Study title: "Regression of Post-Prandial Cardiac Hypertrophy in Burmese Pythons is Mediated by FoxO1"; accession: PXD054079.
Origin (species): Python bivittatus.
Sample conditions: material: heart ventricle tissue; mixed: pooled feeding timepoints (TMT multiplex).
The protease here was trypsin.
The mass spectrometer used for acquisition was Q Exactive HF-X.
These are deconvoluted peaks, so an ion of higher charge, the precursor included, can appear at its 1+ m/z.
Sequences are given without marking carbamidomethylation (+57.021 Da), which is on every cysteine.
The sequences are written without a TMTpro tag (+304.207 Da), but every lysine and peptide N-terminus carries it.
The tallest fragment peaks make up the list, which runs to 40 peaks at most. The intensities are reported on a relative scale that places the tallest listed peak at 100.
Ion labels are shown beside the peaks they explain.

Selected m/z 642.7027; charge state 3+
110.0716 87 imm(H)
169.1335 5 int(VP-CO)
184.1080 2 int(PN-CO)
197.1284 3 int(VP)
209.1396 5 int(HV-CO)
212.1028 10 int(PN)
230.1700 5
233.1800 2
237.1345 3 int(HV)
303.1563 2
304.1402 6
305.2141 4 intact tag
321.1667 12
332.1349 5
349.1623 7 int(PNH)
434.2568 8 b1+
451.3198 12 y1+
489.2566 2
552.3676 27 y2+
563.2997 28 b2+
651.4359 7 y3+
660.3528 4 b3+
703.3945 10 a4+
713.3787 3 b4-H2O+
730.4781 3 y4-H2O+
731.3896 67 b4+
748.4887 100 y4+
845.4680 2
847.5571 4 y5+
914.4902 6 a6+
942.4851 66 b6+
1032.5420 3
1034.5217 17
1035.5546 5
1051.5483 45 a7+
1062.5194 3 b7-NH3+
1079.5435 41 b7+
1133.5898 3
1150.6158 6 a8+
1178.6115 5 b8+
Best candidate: EEPAPNHVPVTK
Conf.: almost certain
Modified residues: only the fixed ones
Formula: C74[13C]14H142N18[15N]4O25
Monoisotopic mass: 1925.0868 Da
Mass error: -0.3 ppm
Intensity explained: 90%
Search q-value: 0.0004
Source protein: Ribokinase (RBKS, A0A9F2WDH9)
Residues: 145-156
Species: Python bivittatus